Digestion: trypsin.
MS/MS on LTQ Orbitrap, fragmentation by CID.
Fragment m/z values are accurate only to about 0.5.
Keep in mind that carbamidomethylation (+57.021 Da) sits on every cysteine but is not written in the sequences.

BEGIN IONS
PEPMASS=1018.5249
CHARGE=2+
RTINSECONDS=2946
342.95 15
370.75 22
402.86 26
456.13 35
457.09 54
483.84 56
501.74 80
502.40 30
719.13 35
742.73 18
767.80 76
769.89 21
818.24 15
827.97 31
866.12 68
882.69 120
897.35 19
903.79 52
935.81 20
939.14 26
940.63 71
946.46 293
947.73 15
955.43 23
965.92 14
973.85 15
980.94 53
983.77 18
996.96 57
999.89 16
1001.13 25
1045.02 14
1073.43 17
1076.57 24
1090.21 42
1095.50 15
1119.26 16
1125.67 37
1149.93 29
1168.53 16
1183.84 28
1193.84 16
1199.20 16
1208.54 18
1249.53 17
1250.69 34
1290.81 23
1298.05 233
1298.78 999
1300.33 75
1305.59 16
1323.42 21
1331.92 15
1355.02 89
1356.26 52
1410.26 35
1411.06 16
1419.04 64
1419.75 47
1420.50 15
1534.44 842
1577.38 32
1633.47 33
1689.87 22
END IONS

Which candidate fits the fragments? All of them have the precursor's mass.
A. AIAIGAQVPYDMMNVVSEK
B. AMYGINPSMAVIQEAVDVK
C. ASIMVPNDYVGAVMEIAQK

ASIMVPNDYVGAVMEIAQK, listed as C. How many b and y ions match? 1 for A, 0 for B and 15 for C.

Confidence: almost certain, 99%
Fragment assignments: 1534.44 = y14, 946.46 = y9, 882.69 = y16^2+, 767.80 = y14^2+, 1300.33 = b13-NH3, 483.84 = b5-H2O, 1090.21 = b10, 719.13 = y6, 1633.47 = y15, 1577.38 = b15, 827.97 = b8, 402.86 = b4, 1323.42 = y12, 818.24 = y7